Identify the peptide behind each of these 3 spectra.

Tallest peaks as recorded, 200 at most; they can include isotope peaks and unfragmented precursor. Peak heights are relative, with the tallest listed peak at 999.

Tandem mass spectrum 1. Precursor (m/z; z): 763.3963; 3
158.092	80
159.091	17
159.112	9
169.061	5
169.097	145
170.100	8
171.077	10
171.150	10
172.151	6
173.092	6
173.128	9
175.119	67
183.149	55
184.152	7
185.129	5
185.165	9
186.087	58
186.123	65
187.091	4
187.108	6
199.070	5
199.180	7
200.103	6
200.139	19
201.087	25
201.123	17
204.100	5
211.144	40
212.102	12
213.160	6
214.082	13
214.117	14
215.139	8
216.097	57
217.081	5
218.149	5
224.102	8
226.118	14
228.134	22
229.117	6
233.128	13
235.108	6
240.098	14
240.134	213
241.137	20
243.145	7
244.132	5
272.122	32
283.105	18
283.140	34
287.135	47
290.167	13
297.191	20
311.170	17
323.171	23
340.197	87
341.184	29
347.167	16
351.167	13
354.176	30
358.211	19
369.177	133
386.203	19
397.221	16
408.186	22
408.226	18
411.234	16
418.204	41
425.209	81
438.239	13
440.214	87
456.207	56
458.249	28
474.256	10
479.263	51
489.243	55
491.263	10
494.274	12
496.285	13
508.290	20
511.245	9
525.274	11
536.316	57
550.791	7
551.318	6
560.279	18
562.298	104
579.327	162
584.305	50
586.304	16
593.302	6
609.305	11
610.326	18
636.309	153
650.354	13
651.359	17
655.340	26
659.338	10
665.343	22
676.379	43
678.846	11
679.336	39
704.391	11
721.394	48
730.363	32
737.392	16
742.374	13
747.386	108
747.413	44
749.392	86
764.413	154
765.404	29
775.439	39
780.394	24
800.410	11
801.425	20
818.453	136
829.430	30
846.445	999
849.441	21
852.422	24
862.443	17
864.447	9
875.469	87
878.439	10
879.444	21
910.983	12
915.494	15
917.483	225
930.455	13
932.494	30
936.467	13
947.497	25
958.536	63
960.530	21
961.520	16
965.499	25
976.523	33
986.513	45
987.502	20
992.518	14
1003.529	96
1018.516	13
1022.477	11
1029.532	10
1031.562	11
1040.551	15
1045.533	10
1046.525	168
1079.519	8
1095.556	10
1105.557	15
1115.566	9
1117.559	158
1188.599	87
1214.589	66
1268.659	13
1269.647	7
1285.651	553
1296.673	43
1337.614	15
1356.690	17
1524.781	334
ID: NAPAAPAK[Carbamyl]PAAPAAEAPIFAAGDR
Certainty: 0.90
Lower-ranked matches: nothing close
Fragment assignments: 846.445 [y8]; 1285.651 [y13]; 1524.781 [y16]; 917.483 [y9]; 240.134 [int APA]; 1046.525 [y10]; 579.327 [int PAAPAK[Carbamyl]]; 1117.559 [y11]; 636.309 [y6]; 169.097 [int AP]; 369.177 [int PAAE]; 1003.529 [b11]; 440.214 [int PAAEA]; 1188.599 [y12]; 340.197 [int PAK[Carbamyl]]; 749.392 [y7]; 158.092 [a2]; 175.119 [y1]; 186.087 [b2]; 489.243 [y5]; 183.149 [int PI-CO]; 479.263 [int PAAPAA]; 986.513 [b11-NH3]; 418.204 [y4]; 211.144 [int PI]; 283.140 [b3]; 272.122 [int AAE]; 354.176 [b4]; 932.494 [b10]; 201.087 [int AE]; 408.186 [b5-NH3]; 508.290 [int PAK[Carbamyl]PA]; 241.137 [int APA isotope]; 358.211 [int PIF]; 408.226 [int PAAPA]; 1356.690 [y14]; 311.170 [int APAA]; 347.167 [y3]; 411.234 [int APAK[Carbamyl]]; 678.846 [y14^2]; 170.100 [int AP isotope]; 184.152 [int PI-CO isotope]; 243.145 [int AK[Carbamyl]]; 550.791 [b12^2]; 173.092 [int AE-CO]; 593.302 [b7]; 200.103 [int AAG]; 169.061 [b2-NH3]; 187.091 [b2 isotope]

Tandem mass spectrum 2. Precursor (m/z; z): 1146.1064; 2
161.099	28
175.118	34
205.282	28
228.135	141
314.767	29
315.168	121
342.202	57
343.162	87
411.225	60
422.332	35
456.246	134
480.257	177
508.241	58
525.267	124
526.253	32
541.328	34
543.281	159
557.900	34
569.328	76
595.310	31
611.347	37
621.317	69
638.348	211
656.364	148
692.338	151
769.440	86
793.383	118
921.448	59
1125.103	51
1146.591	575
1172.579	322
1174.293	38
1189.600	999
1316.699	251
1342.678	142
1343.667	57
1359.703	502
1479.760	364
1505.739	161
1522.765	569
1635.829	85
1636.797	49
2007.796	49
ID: SINLDLIYGLPK[Carbamyl]QTPDSFAR
Certainty: 0.90
Lower-ranked matches: nothing close
Fragment assignments: 1189.600 [y10]; 1522.765 [y13]; 1359.703 [y12]; 1172.579 [y10-NH3]; 638.348 [b6-H2O]; 480.257 [y4]; 1505.739 [y13-NH3]; 543.281 [b5]; 692.338 [y6]; 656.364 [b6]; 1342.678 [y12-NH3]; 228.135 [int IN]; 456.246 [int INLD]; 525.267 [b5-H2O]; 315.168 [b3]; 793.383 [y7]; 343.162 [int NLD]; 769.440 [b7]; 1635.829 [y14]; 411.225 [b4-NH3]; 921.448 [y8]; 342.202 [int LDL]; 175.118 [y1]; 526.253 [b5-NH3]; 595.310 [y10^2]

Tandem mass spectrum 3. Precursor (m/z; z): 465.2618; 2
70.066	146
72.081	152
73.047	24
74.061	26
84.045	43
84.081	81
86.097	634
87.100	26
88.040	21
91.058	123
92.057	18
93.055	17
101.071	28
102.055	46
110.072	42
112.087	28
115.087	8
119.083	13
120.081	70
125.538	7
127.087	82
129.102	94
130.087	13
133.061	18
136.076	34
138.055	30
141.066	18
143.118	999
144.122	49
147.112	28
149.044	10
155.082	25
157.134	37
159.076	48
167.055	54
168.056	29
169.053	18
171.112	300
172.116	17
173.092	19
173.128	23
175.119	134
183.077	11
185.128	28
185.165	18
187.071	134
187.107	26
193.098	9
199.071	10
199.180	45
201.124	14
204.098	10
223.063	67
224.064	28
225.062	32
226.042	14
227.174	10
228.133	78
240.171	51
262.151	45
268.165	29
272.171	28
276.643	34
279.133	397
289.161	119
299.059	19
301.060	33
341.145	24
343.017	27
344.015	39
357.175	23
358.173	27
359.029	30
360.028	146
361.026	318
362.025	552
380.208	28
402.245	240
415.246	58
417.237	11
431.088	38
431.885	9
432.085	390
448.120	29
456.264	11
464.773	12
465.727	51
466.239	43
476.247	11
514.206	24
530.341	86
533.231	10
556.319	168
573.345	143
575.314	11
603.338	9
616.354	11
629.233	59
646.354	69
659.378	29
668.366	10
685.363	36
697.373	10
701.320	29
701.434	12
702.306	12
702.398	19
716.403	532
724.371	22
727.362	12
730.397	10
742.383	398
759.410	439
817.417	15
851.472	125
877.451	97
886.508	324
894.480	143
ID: GLGEK[Carbamyl]INR
Certainty: 0.90
Lower-ranked matches: nothing close
Fragment assignments: 143.118 [a2]; 86.097 [L/I immonium]; 759.410 [y6]; 742.383 [y6-NH3]; 171.112 [b2]; 402.245 [y3]; 556.319 [y4-NH3]; 573.345 [y4]; 175.119 [y1]; 289.161 [y2]; 228.133 [b3]; 144.122 [a2 isotope]; 102.055 [E immonium]; 84.045 [E-H2O immonium]; 685.363 [y5-NH3]; 112.087 [R-NH3 immonium]; 380.208 [y6^2]; 358.173 [int GEK[Carbamyl]]; 87.100 [L/I immonium isotope]; 357.175 [b4]; 172.116 [b2 isotope]

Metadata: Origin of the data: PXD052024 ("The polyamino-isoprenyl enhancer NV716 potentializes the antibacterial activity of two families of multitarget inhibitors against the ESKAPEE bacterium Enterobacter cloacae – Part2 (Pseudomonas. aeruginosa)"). The sample was prepared from Pseudomonas aeruginosa BWHPSA046. Proteins were cut into peptides with trypsin. Measured on Q Exactive Plus. Multiply charged fragments may be listed at their singly charged m/z, since the data were charge-deconvoluted.